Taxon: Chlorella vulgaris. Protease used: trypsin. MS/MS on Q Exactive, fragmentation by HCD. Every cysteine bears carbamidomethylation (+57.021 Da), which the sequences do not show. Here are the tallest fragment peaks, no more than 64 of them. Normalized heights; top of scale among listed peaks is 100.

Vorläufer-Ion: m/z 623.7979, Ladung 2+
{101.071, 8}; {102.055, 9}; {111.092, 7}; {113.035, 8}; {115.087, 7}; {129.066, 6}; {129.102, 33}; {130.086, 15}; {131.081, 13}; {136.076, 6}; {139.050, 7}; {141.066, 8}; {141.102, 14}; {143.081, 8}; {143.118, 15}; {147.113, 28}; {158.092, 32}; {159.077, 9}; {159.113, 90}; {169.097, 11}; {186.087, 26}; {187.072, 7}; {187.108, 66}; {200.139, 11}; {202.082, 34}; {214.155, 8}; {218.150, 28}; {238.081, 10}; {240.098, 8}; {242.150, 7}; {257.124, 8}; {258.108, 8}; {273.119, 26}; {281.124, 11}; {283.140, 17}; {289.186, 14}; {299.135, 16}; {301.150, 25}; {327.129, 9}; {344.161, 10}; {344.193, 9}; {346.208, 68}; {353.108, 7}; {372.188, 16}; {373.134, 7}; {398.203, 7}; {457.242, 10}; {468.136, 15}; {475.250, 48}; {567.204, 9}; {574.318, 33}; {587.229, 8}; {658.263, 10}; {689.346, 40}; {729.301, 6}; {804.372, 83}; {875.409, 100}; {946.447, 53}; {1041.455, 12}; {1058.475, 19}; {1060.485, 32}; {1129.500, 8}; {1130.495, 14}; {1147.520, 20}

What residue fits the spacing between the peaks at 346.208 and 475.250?
Spacing 129.042 -> glutamate (E), residue mass 129.043.

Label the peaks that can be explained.
101.071 is int(GA-CO) | 102.055 is imm. E | 115.087 is int(AA-CO) | 129.066 is int(GA) | 129.102 is y1-H2O | 130.086 is y1-NH3 | 143.081 is int(AA) | 147.113 is y1 | 158.092 is int(NA-CO) | 159.077 is int(AD-CO) | 159.113 is a2 | 169.097 is b2-H2O | 186.087 is int(NA) | 187.072 is int(AD) | 187.108 is b2 | 200.139 is y2-H2O | 202.082 is int(SN) | 218.150 is y2 | 257.124 is int(NAA) | 258.108 is int(AAD) | 273.119 is int(SNA) | 283.140 is b3-H2O | 289.186 is y3 | 301.150 is b3 | 344.193 is a4 | 346.208 is y4 | 372.188 is b4 | 373.134 is int(AADD) | 457.242 is y5-H2O | 475.250 is y5 | 574.318 is y6 | 689.346 is y7 | 804.372 is y8 | 875.409 is y9 | 946.447 is y10 | 1060.485 is y11 | 1130.495 is y12-NH3 | 1147.520 is y12

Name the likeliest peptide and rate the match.
VSNAADDVEGAAK (prob. 0.99)

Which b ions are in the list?
b2, b3 and b4.

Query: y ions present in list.
y1, y2, y3, y4, y5, y6, y7, y8, y9, y10, y11 and y12.

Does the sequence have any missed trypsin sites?
No missed sites.

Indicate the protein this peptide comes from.
Antifreeze protein (D9Q98_008220, A0A9D4TG85), residues 120 to 132 (shared; other genes: 10).